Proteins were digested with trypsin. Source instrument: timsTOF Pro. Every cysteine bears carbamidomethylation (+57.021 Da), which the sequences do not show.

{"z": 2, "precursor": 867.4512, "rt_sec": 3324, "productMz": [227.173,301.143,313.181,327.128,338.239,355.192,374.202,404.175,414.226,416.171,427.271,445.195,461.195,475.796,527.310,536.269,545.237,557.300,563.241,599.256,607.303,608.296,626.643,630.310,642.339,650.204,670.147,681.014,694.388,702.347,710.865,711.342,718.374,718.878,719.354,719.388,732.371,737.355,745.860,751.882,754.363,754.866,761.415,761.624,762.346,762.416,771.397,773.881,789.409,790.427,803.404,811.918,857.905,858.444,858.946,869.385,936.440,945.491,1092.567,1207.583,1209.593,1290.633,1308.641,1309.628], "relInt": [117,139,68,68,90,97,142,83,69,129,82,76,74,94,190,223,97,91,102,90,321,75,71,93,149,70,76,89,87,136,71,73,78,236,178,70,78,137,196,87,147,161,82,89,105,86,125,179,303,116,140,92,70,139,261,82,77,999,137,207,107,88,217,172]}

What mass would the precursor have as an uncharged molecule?
The expression (m/z − 1.00728) × 2 evaluates to 1732.888 Da.

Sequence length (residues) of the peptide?
Its length is 15 residues.

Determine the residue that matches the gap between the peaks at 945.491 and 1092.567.
The step is 147.076; phenylalanine (F) has residue mass 147.068 and matches it.

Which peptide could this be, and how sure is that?
LLAQTDFPLQAYEPK (confident)

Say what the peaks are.
y8 (945.491), y5 (607.303), b7 (789.409), parent-17^2 (858.946), y4 (536.269), y11 (1308.641), y10 (1207.583), y13-17^2 (745.860), b5 (527.310), y13^2 iso1 (754.866), b6 (642.339), y13^2 (754.363), parent-18^2 (858.444), y9 (1092.567), int. AQTD (416.171), b7-18 (771.397), b2 (227.173), y3-18 (355.192), y11-18 (1290.633), a7 (761.415), int. TDFP (461.195)